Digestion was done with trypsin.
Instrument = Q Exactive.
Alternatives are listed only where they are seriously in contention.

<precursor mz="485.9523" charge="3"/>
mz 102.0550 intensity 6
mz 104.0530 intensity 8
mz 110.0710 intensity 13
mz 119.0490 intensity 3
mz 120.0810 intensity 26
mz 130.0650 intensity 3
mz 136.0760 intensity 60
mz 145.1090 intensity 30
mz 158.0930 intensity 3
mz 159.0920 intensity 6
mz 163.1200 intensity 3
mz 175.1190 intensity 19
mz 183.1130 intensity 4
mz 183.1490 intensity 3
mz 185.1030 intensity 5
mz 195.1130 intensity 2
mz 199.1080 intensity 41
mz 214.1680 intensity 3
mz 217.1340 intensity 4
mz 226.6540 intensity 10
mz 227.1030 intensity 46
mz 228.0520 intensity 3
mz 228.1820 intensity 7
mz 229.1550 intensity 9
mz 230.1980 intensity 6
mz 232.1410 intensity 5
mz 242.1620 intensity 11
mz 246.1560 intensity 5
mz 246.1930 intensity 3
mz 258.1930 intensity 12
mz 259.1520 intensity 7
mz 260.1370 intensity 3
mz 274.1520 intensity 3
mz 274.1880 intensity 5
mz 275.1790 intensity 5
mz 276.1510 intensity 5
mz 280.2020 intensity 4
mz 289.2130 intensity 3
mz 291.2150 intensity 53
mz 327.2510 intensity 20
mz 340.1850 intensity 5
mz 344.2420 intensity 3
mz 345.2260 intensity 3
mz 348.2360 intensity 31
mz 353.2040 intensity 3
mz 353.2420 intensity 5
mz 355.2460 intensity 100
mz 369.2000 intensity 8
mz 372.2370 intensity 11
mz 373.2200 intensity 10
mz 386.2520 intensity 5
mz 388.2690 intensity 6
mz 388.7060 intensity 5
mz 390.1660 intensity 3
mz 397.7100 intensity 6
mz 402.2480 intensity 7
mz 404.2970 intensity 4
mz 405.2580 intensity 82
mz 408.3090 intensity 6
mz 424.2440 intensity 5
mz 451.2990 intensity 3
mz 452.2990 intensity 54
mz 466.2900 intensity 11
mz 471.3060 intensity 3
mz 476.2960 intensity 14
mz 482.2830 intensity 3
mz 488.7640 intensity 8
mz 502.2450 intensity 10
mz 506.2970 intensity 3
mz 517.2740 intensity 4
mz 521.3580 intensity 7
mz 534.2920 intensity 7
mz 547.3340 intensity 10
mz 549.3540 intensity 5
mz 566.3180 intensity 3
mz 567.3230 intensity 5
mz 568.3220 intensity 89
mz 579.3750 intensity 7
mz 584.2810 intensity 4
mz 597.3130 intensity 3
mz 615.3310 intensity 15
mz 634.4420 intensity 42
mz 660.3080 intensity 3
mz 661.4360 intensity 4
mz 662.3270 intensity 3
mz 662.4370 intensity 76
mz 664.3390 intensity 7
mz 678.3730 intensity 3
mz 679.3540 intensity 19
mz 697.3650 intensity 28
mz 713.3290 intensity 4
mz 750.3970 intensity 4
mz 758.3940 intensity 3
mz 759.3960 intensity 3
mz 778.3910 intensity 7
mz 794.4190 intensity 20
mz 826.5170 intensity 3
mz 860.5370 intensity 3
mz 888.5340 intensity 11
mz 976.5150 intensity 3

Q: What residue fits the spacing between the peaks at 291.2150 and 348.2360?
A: Gap: 57.0210 | Match: glycine (G) | Residue mass: 57.0215

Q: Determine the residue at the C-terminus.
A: Lysine [K].

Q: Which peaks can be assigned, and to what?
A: 291.2150 is y(1) +K[iTRAQ4plex]; 348.2360 is y(2) +G; 405.2580 is y(3) +G; 568.3220 is y(4) +Y; 697.3650 is y(5) +E; 794.4190 is y(6) +P; 397.7100 is y(6)^2; 242.1620 is b(1) +[iTRAQ4plex]-P; 355.2460 is b(2) +L; 452.2990 is b(3) +P; 549.3540 is b(4) +P; 662.4370 is b(5) +L; 888.5340 is b(7) +PE; 274.1880 is y(1)-NH3; 276.1510 is y(4)-NH3^2; 679.3540 is y(5)-H2O; 388.7060 is y(6)-H2O^2; 214.1680 is a(1); 327.2510 is a(2); 521.3580 is a(4); 634.4420 is a(5); 860.5370 is a(7); 195.1130 is int PP; 199.1080 is int PE-CO; 227.1030 is int PE; 340.1850 is int LPE; 390.1660 is int PEY; 534.2920 is int PPLPE; 102.0550 is Imm-E; 136.0760 is Imm-Y; 145.1090 is tag ion

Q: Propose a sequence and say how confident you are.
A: [iTRAQ4plex]-PLPPLPEYGGK[iTRAQ4plex]
Conf.: very strong